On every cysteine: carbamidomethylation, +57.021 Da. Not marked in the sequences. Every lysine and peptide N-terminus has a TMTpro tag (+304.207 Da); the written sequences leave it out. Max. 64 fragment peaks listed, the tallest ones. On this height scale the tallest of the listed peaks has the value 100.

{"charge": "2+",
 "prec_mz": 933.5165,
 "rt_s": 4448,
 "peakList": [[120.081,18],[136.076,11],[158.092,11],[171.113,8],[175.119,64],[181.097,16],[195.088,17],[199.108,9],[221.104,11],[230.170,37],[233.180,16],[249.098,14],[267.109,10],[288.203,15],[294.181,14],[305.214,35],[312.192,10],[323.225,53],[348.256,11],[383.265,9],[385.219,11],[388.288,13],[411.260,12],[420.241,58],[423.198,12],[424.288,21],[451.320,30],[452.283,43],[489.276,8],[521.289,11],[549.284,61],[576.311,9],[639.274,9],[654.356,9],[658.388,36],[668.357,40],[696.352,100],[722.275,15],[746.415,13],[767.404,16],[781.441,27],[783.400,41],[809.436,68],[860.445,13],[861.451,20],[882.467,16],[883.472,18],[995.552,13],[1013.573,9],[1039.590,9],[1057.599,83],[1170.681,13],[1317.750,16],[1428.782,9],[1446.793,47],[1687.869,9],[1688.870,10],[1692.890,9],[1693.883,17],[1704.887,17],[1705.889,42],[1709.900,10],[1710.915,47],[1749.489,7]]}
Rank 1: DEFIPTIVASSNLR - 99%
Modified residues: only the fixed ones
Formula: C77[13C]7H137N19[15N]2O26
Mass error: -1.9 ppm
Explained intensity: 54%
Bonds covered: 9 of 13
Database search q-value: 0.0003
Species: Rattus norvegicus
Precursor neutral mass: 1865.018 Da
Order not fixed by the main ion series: P5-I7, V8-A9, S11-N12
Fragment matches: 175.119 [y1+], 288.203 [y2+], 489.276 [y4+], 576.311 [y5+], 746.415 [y7+], 1057.599 [y10+], 1170.681 [y11+], 1317.750 [y12+], 1446.793 [y13+], 420.241 [b1+], 549.284 [b2+], 696.352 [b3+], 809.436 [b4+], 158.092 [y1-NH3+], 385.219 [y3-NH3+], 1039.590 [y10-H2O+], 1428.782 [y13-H2O+], 521.289 [a2+], 668.357 [a3+], 781.441 [a4+], 171.113 [internal-VA], 181.097 [internal-PT-H2O], 199.108 [internal-PT], 294.181 [internal-IPT-H2O], 312.192 [internal-IPT], 411.260 [internal-PTIV], 120.081 [Imm-F], 305.214 [cleaved tag]

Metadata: Sampled organism(s): Rattus norvegicus. Conditions of this sample: material: whole brain. Proteins were digested with trypsin. Mass spectrometer: Orbitrap Fusion. Fragmentation method: HCD.